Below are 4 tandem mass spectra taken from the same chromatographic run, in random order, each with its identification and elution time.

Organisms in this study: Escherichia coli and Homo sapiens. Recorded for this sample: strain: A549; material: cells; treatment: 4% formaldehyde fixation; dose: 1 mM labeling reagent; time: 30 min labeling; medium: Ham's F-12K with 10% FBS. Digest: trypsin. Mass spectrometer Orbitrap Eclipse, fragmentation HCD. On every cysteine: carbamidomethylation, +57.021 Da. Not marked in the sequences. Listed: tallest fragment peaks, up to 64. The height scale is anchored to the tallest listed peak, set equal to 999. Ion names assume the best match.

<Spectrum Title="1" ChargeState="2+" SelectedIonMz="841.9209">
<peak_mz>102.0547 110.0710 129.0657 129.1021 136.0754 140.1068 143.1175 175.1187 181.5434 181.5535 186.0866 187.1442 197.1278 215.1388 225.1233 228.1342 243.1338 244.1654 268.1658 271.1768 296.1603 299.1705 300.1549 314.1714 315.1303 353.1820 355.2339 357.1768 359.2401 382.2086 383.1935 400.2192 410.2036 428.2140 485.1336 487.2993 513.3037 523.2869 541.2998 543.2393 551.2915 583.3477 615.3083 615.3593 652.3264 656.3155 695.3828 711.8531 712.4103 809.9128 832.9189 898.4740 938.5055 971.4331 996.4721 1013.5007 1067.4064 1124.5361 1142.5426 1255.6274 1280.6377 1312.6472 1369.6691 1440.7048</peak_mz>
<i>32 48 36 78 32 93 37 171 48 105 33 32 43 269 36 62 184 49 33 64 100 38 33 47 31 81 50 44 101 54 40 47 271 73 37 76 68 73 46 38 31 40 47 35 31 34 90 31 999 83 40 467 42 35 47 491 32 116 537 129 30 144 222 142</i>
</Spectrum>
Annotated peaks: 175.12 (y1); 359.24 (y2); 487.30 (y3); 615.36 (y4); 712.41 (y5); 898.47 (y7); 1013.50 (y8); 1142.54 (y9); 1255.63 (y10); 1312.65 (y11); 1369.67 (y12); 1440.70 (y13); 243.13 (b2); 314.17 (b3); 428.21 (b5); 541.30 (b6); 971.43 (b10); 695.38 (y5-NH3); 996.47 (y8-NH3); 1124.54 (y9-H2O); 711.85 (y13-H2O^2); 225.12 (b2-H2O); 296.16 (b3-H2O); 353.18 (b4-H2O); 410.20 (b5-H2O); 523.29 (b6-H2O); 652.33 (b7-H2O); 102.05 (a1); 215.14 (a2); 400.22 (a5); 513.30 (a6); 832.92 (p-H2O^2); 129.07 (AG internal); 186.09 (AGG internal); 228.13 (GGL internal); 299.17 (LAGG internal); 300.15 (GLE internal); 357.18 (GGLE internal)
Candidate: ELAGGLEDGEPQQK[+56.0262]R
Certainty: 90%
Next best: none
Retention time: 71.2 min

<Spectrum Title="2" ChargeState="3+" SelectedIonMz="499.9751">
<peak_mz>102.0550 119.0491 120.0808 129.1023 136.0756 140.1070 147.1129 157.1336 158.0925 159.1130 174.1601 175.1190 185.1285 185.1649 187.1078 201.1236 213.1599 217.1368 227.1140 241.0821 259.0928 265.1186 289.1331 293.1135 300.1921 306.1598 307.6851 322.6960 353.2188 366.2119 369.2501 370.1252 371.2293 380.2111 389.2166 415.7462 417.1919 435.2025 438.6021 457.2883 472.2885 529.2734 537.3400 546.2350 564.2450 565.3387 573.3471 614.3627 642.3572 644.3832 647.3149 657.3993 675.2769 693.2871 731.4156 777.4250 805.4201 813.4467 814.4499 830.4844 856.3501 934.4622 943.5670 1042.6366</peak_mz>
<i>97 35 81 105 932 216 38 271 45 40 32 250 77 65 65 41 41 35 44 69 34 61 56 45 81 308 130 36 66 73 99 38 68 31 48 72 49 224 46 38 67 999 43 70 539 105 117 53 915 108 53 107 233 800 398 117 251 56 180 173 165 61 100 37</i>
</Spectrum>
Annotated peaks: 175.12 (y1); 573.35 (y5); 644.38 (y6); 322.70 (y6^2); 731.42 (y7); 366.21 (y7^2); 830.48 (y8); 415.75 (y8^2); 943.57 (y9); 472.29 (y9^2); 1042.64 (y10); 565.34 (y11^2); 657.40 (y12^2); 438.60 (y12^3); 185.13 (b2); 369.25 (b3); 158.09 (y1-NH3); 537.34 (b5-H2O); 157.13 (a2); 300.19 (SVL internal); 353.22 (K[+56.0262]SV-H2O internal); 371.23 (K[+56.0262]SV internal)
Candidate: ALK[+56.0262]SVLVSAGNVKR
Certainty: 90%
Next best: none
Retention time: 81.9 min

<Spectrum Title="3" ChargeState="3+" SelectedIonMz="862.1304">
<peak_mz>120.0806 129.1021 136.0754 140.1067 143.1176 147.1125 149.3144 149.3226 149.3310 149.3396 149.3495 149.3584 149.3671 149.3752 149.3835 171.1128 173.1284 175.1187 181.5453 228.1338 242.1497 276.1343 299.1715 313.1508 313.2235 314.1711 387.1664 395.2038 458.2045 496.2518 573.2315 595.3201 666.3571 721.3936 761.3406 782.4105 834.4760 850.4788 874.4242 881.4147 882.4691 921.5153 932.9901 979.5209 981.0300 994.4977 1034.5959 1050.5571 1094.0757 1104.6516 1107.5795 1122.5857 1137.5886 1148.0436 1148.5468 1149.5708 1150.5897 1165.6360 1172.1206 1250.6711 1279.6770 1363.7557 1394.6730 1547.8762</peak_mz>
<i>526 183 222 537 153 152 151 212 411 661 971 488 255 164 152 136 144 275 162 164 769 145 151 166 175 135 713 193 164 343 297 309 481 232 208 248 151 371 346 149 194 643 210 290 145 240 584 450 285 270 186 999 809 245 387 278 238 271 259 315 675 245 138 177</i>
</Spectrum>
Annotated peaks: 175.12 (y1); 395.20 (y3); 496.25 (y4); 595.32 (y5); 666.36 (y6); 850.48 (y7); 979.52 (y8); 1050.56 (y9); 1137.59 (y10); 1250.67 (y11); 1363.76 (y12); 1547.88 (y13); 981.03 (y16^2); 1094.08 (y18^2); 1122.59 (y19^2); 1172.12 (y20^2); 242.15 (b3); 120.08 (imm F); 136.08 (imm Y)
Candidate: AGLVGPEFHEK[+56.0262]LLSAEK[+56.0262]AVTGYR
Certainty: 90%
Next best: none
Retention time: 170.1 min

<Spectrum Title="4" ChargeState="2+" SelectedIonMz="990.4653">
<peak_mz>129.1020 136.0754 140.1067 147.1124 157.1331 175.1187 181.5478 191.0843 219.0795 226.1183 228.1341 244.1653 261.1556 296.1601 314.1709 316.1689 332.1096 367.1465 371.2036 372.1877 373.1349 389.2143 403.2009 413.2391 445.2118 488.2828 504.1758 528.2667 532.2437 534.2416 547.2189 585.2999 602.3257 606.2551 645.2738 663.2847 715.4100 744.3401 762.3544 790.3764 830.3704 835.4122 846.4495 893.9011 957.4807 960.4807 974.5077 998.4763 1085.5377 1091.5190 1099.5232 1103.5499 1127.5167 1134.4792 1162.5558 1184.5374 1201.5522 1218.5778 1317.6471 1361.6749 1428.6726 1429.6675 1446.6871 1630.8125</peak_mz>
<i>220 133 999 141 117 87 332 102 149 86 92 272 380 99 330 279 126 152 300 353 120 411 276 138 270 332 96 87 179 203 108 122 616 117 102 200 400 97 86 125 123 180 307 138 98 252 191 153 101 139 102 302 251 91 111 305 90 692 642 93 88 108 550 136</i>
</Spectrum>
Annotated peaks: 147.11 (y1); 261.16 (y2); 389.21 (y3); 488.28 (y4); 602.33 (y5); 715.41 (y6); 846.45 (y7); 974.51 (y8); 1103.55 (y9); 1218.58 (y10); 1317.65 (y11); 1446.69 (y12); 1630.81 (y13); 219.08 (b2); 534.24 (b4); 663.28 (b5); 762.35 (b6); 1134.48 (b9); 129.10 (y1-H2O); 371.20 (y3-H2O); 372.19 (y3-NH3); 585.30 (y5-NH3); 957.48 (y8-NH3); 1085.54 (y9-H2O); 1201.55 (y10-NH3); 1428.67 (y12-H2O); 1429.67 (y12-NH3); 332.11 (b3-H2O); 645.27 (b5-H2O); 744.34 (b6-H2O); 191.08 (a2); 228.13 (LN internal); 296.16 (K[+56.0262]E-H2O internal); 314.17 (K[+56.0262]E internal); 316.17 (MK[+56.0262] internal); 373.13 (DEQ internal); 403.20 (SMK[+56.0262] internal); 413.24 (K[+56.0262]EV internal); 445.21 (MK[+56.0262]E internal); 504.18 (DEQM internal); 528.27 (K[+56.0262]EVD internal); 532.24 (SMK[+56.0262]E internal)
Candidate: MSMK[+56.0262]EVDEQMLNVQNK
Certainty: 90%
Next best: none
Retention time: 125.0 min